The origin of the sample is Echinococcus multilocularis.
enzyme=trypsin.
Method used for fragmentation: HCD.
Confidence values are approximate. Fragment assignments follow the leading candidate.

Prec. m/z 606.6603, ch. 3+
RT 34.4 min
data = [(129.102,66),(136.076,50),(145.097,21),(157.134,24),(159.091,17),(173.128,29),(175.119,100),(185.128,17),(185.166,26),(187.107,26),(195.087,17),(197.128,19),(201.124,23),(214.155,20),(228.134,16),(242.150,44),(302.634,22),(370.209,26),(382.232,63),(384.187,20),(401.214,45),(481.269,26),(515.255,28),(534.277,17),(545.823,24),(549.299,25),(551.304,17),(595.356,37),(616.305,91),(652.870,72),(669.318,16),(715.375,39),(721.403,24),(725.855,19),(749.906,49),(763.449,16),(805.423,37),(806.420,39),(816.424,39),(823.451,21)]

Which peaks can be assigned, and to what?
175.12 y1+ | 652.87 y11++ | 382.23 y6++ | 136.08 immonium Y | 749.91 y13++ | 595.36 y10++ | 549.30 y14+++ | 545.82 y9++ | 721.40 y12++ | 823.45 y14++ | 145.10 a2+ | 551.30 y4+ | 534.28 y4-NH3+ | 763.45 y6+

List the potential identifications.
1. ATFGHDVVIDLVGYRR | 99%